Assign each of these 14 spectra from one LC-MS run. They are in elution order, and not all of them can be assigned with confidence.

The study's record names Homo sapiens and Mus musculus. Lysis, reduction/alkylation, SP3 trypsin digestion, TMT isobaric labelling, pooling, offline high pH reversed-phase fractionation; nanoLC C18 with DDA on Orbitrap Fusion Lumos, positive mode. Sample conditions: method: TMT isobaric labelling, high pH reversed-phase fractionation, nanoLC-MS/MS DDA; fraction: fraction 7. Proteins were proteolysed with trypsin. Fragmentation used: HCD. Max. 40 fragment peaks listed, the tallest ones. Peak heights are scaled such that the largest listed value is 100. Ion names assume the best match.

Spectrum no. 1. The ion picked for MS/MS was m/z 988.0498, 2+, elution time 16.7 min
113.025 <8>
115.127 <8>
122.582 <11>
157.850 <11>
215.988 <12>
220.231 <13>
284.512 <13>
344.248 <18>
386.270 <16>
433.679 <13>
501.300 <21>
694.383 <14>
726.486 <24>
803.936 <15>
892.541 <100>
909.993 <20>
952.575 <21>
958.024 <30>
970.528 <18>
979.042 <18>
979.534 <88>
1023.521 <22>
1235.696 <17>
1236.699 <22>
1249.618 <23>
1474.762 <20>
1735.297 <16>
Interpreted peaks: 726.486 [y4], 952.575 [y6 +PE], 1235.696 [y9 +PGE], 386.270 [b1 +(tmt)-R], 501.300 [b2 +D], 979.042 [p-NH3^2+], 1236.699 [y9 13C]
Match: (tmt)-RDTHPGEPEK(tmt)PPR picked at isotope +1, 85%

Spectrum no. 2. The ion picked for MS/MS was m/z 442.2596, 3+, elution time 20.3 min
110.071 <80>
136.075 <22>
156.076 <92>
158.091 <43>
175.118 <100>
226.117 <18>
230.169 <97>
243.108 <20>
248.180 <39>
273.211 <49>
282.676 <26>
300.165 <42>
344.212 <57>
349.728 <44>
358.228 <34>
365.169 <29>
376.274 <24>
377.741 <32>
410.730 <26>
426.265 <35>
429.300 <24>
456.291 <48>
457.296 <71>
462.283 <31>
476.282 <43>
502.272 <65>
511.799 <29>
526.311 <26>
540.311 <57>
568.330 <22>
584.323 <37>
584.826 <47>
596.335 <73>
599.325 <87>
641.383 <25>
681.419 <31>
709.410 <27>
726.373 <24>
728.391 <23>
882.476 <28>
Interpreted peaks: 175.118 [y1 +R], 502.272 [y6], 599.325 [y7 +P], 300.165 [y7^2+], 882.476 [y10 +P(ox)GL], 476.282 [b8^2+], 511.799 [b9^2+ +A], 540.311 [b10^2+ +G], 158.091 [y1-NH3], 426.265 [b2-NH3], 596.335 [b4-NH3], 226.117 [int. PGA], 230.169 [whole tag]
Match: (tmt)-GRP(ox)GLPGAAGAR, 70%

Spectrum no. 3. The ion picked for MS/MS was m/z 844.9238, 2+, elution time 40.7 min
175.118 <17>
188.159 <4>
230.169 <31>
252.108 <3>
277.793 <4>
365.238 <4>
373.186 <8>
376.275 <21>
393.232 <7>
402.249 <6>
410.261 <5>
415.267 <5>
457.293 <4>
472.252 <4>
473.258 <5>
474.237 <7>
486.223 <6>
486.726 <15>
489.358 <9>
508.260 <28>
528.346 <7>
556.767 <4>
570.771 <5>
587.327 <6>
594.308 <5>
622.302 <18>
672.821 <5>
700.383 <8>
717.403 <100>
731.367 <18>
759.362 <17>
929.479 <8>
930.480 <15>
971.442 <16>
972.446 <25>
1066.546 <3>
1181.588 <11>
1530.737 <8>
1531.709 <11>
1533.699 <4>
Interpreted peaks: 175.118 [y1 +R], 402.249 [y4 +GVA], 717.403 [y7 +PAF], 929.479 [y9 +PD], 1066.546 [y10 +H], 393.232 [b1 +(tmt)-Y], 508.260 [b2 +D], 622.302 [b3 +N], 759.362 [b4 +H], 971.442 [b6 +PD], 486.223 [b6^2+], 700.383 [y7-NH3], 365.238 [a1], 594.308 [a3], 731.367 [a4], 252.108 [int. NH], 373.186 [int. PAFG], 472.252 [int. PAFGV], 230.169 [whole tag], 486.726 [b6^2+ 13C], 930.480 [y9 13C], 972.446 [b6 13C]
Match: (tmt)-YDNHPDPAFGVAR picked at isotope +1, 99%

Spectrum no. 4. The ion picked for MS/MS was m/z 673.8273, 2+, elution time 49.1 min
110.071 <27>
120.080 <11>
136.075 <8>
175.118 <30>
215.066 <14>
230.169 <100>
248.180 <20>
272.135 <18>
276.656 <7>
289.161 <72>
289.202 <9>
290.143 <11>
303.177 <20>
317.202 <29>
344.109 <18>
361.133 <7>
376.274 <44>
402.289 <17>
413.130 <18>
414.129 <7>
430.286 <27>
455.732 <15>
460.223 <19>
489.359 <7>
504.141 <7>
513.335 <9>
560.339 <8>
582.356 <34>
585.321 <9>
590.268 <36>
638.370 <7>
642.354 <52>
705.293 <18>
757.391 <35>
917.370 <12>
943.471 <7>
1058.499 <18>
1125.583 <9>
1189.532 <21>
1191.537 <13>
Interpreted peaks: 175.118 [y1 +R], 289.161 [y2 +N], 590.268 [y4 +WD], 705.293 [y5 +D], 917.370 [y7 +PD], 317.202 [b1 +(tmt)-S], 430.286 [b2 +L], 757.391 [b5 +PDD], 943.471 [b6 +W], 1058.499 [b7 +D], 272.135 [y2-NH3], 402.289 [a2], 230.169 [whole tag]
Match: (tmt)-SLPDDWDNR, 99%

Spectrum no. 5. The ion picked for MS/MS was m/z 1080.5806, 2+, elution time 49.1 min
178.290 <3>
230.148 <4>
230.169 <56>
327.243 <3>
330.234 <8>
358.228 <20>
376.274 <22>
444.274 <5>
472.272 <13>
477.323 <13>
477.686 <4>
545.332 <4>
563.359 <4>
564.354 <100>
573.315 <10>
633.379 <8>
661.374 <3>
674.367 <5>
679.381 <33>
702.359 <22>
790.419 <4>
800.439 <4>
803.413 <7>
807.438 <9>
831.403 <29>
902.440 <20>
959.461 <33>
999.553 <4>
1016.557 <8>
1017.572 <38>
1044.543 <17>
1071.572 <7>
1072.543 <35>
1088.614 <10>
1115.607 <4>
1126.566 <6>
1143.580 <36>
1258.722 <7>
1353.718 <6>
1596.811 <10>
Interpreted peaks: 376.274 [y1 +K(tmt)], 477.323 [y2 +T], 564.354 [y3 +S], 679.381 [y4 +N(deam)], 807.438 [y5 +Q], 1017.572 [y7 +PL], 1088.614 [y8 +A], 1258.722 [y10 +GL], 358.228 [b1 +(tmt)-Q], 472.272 [b2 +N], 573.315 [b3 +T], 702.359 [b4 +E], 831.403 [b5 +E], 902.440 [b6 +A], 959.461 [b7 +G], 1072.543 [b8 +L], 1143.580 [b9 +A], 1353.718 [b11 +PL], 1596.811 [b13 +QN(deam)], 661.374 [y4-H2O], 790.419 [y5-NH3], 330.234 [a1], 444.274 [a2], 674.367 [a4], 803.413 [a5], 1071.572 [p-H2O^2+], 230.169 [whole tag]
Match: (tmt)-QNTEEAGLAPLQN(deam)STK(tmt), 99%

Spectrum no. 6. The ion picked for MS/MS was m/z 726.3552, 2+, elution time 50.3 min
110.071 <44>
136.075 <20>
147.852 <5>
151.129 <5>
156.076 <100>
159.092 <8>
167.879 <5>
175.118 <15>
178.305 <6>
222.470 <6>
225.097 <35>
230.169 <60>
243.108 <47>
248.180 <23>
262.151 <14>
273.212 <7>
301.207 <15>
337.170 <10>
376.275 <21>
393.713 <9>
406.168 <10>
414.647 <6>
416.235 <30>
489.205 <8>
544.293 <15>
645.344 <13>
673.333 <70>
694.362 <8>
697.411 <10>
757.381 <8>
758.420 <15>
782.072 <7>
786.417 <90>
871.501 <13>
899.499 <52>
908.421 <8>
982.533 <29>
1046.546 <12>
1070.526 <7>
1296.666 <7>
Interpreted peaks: 156.076 [y1 +H], 243.108 [y2 +S], 406.168 [y3 +Y], 908.421 [y7], 301.207 [b1 +(tmt)-A], 416.235 [b2 +D], 544.293 [b3 +Q], 673.333 [b4 +E], 786.417 [b5 +L], 899.499 [b6 +L], 1046.546 [b7 +M(ox)], 225.097 [y2-H2O], 489.205 [y4-CH4SO], 982.533 [b7-CH4SO], 273.212 [a1], 758.420 [a5], 871.501 [a6], 110.071 [imm H], 136.075 [imm Y], 230.169 [whole tag]
Match: (tmt)-ADQELLM(ox)YSH, 99%

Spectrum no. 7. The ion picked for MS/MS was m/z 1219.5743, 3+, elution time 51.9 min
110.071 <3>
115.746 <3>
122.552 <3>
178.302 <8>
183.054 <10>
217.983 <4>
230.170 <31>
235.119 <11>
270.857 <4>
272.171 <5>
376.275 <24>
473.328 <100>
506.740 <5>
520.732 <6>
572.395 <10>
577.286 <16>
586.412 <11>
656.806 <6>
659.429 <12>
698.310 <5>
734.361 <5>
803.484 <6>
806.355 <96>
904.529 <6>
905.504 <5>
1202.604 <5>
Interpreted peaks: 376.275 [y1 +K(tmt)], 473.328 [y2 +P], 572.395 [y3 +V], 659.429 [y4 +S], 905.504 [y6 +N(deam)M], 577.286 [b3 +(tmt)-MTD], 806.355 [b5 +ND], 520.732 [b7^2+ +PH], 235.119 [int. PH], 110.071 [imm H], 230.170 [whole tag]
Match: (tmt)-MTDNDPHTTSTVSTSAEDSQSTEVN(deam)MSVPK(tmt) picked at isotope +1, 55%; or (tmt)-MTDNDPHTTSTVSTSAEDSQSTEVNMSVPK(tmt) picked at isotope +2, 30%
A deamidated peptide is hard to tell from a heavier isotope of the unmodified one.

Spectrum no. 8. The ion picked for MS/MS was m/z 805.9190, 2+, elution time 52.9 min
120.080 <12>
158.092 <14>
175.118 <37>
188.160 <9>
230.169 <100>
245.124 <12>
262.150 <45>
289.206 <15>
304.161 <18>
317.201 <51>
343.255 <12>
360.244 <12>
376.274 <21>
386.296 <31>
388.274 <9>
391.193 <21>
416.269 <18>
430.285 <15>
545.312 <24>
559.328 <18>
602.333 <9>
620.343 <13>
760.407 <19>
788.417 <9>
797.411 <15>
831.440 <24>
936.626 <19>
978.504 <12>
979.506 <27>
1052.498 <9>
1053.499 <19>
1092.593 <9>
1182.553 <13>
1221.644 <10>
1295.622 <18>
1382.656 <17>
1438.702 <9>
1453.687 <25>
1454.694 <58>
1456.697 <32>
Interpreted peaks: 175.118 [y1 +R], 262.150 [y2 +S], 391.193 [y3 +E], 1052.498 [y9], 317.201 [b1 +(tmt)-S], 430.285 [b2 +I], 559.328 [b3 +E], 760.407 [b5 +SN], 831.440 [b6 +A], 978.504 [b7 +F], 158.092 [y1-NH3], 245.124 [y2-NH3], 289.206 [a1], 120.080 [imm F], 230.169 [whole tag]
Match: (tmt)-SIESNAFIEESR, 90%

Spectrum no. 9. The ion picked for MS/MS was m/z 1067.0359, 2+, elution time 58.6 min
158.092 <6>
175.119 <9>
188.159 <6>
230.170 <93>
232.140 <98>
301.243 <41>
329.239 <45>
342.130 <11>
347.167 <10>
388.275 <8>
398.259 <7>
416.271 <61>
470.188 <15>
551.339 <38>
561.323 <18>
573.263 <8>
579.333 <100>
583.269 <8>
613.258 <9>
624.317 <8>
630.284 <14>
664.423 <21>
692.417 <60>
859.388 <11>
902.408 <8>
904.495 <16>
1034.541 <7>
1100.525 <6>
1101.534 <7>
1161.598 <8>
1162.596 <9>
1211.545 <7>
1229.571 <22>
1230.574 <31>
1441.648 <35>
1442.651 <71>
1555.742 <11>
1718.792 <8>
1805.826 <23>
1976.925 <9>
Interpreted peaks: 175.119 [y1 +R], 232.140 [y2 +G], 347.167 [y3 +N(deam)], 573.263 [y5 +PE], 630.284 [y6 +G], 859.388 [y8 +TQ], 1100.525 [y10 +QI], 1229.571 [y11 +E], 1441.648 [y13 +PD], 329.239 [b1 +(tmt)-V], 416.271 [b2 +S], 579.333 [b3 +Y], 692.417 [b4 +I], 904.495 [b6 +PD], 1161.598 [b8 +EQ], 158.092 [y1-NH3], 613.258 [y6-NH3], 398.259 [b2-H2O], 561.323 [b3-H2O], 301.243 [a1], 388.275 [a2], 551.339 [a3], 664.423 [a4], 342.130 [int. PDE], 470.188 [int. PDEQ], 583.269 [int. PDEQI], 230.170 [whole tag], 1101.534 [y10 13C], 1162.596 [b8 13C], 1230.574 [y11 13C]
Match: (tmt)-VSYIPDEQITQGPEN(deam)GR, 99%

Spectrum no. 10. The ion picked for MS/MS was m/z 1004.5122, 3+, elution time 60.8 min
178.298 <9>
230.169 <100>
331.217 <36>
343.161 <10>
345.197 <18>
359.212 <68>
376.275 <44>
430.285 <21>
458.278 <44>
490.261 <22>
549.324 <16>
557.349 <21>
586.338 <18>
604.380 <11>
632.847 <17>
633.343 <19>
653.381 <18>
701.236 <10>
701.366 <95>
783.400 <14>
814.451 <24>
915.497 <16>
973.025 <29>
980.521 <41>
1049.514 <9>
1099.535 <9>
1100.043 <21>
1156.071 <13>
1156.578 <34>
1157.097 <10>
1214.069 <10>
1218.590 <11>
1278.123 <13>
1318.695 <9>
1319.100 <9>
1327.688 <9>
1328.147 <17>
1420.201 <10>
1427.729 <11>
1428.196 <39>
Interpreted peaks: 376.275 [y1 +K(tmt)], 653.381 [y3 +SW(kyn)], 980.521 [y6 +PTE], 632.847 [y8^2+ +QR], 783.400 [y11^2+ +TAE], 1099.535 [y17^2+], 1156.071 [y18^2+ +I], 359.212 [b1 +(tmt)-E], 458.278 [b2 +V], 586.338 [b3 +Q], 701.366 [b4 +D], 814.451 [b5 +I], 915.497 [b6 +T], 1218.590 [b9 +SSE], 549.324 [y2-NH3], 331.217 [a1], 430.285 [a2], 343.161 [int. VQD], 230.169 [whole tag], 633.343 [y8^2+ 13C], 1100.043 [y17^2+ 13C], 1156.578 [y18^2+ 13C]
Match: (tmt)-EVQDITSSEVETAEQRPTESW(kyn)K(tmt), 90%

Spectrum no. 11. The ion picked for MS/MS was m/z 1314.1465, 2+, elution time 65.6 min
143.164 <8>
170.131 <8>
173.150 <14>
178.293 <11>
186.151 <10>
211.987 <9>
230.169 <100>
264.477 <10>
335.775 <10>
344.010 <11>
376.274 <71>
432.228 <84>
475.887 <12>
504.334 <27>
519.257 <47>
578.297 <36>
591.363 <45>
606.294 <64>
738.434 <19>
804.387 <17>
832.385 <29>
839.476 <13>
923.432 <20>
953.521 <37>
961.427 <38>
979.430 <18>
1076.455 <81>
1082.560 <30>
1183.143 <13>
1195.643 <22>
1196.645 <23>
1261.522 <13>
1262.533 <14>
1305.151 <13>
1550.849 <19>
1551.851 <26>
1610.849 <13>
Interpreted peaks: 376.274 [y1 +K(tmt)], 504.334 [y2 +Q], 591.363 [y3 +S], 738.434 [y4 +F], 839.476 [y5 +T], 953.521 [y6 +N], 1082.560 [y7 +E], 1195.643 [y8 +L], 1550.849 [y12], 432.228 [b2 +(tmt)-SD], 519.257 [b3 +S], 606.294 [b4 +S], 832.385 [b6 +PE], 961.427 [b7 +E], 1076.455 [b8 +N(deam)], 1261.522 [b10 +GQ], 578.297 [a4], 804.387 [a6], 1305.151 [p-NH3^2+], 230.169 [whole tag], 1196.645 [y8 13C], 1262.533 [b10 13C], 1551.851 [y12 13C]
Match: (tmt)-SDSSPEEN(deam)GQAVLENTFSQK(tmt) picked at isotope +1, 90%

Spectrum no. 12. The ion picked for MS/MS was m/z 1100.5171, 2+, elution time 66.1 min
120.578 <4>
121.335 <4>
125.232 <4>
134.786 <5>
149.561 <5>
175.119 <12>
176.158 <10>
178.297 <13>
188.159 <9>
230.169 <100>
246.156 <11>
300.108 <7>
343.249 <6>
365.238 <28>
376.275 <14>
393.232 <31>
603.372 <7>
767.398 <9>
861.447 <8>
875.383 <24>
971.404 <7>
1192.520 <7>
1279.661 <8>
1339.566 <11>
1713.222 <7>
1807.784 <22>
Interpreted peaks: 175.119 [y1 +R], 246.156 [y2 +A], 875.383 [y7], 1192.520 [y10 +TTD], 1339.566 [y11 +F], 1807.784 [y15], 393.232 [b1 +(tmt)-Y], 603.372 [b3 +PL], 861.447 [b5 +EE], 365.238 [a1], 230.169 [whole tag]
Match: (tmt)-YPLEEFTTDN(deam)QQEEAR, 50%; or (tmt)-YPLEEFTTDNQQ(deam)EEAR, 15%; or (tmt)-YPLEEFTTDNQ(deam)QEEAR, 15%
Positional isomers that this scan does not fully resolve.

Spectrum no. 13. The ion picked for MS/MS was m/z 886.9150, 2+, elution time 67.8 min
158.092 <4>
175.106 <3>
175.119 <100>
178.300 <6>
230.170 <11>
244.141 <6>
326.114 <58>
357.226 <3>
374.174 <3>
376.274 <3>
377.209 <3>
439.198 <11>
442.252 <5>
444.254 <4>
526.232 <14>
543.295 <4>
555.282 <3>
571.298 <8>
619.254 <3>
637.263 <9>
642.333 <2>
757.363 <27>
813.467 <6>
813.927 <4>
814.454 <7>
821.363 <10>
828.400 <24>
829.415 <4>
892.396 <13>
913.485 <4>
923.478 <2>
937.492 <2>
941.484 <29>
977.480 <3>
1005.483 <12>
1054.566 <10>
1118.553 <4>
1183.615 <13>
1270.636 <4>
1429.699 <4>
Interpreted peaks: 175.119 [y1 +R], 326.114 [y2 +C(triox)], 439.198 [y3 +L], 526.232 [y4 +S], 377.209 [b1 +(tmt)-M(ox)], 821.363 [b5], 892.396 [b6 +A], 1005.483 [b7 +L], 1118.553 [b8 +I], 158.092 [y1-NH3], 637.263 [y5-H2O], 442.252 [b2-CH4SO], 571.298 [b3-CH4SO], 642.333 [b4-CH4SO], 757.363 [b5-CH4SO], 828.400 [b6-CH4SO], 941.484 [b7-CH4SO], 1054.566 [b8-CH4SO], 1183.615 [b9-CH4SO], 1270.636 [b10-CH4SO], 1429.699 [b11-H2O], 977.480 [a7], 230.170 [whole tag]
Match: (tmt)-M(ox)EEADALIESLC(triox)R, 90%

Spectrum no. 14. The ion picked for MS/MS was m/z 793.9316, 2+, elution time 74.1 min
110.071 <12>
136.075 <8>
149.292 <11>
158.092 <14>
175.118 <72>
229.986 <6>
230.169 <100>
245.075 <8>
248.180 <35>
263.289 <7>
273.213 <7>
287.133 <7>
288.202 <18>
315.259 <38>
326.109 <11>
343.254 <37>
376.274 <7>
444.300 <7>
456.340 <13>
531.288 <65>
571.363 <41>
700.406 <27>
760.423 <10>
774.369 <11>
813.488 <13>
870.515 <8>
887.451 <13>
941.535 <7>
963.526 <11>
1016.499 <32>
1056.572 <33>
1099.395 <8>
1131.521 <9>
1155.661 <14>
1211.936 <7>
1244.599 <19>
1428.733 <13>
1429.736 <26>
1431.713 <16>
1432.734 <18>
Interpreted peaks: 175.118 [y1 +R], 774.369 [y7], 887.451 [y8 +I], 1016.499 [y9 +E], 1131.521 [y10 +D], 1244.599 [y11 +L], 343.254 [b1 +(tmt)-I], 456.340 [b2 +L], 571.363 [b3 +D], 700.406 [b4 +E], 813.488 [b5 +I], 870.515 [b6 +G], 941.535 [b7 +A], 158.092 [y1-NH3], 315.259 [a1], 245.075 [int. DE], 230.169 [whole tag]
Match: (tmt)-ILDEIGANIEDR, 99%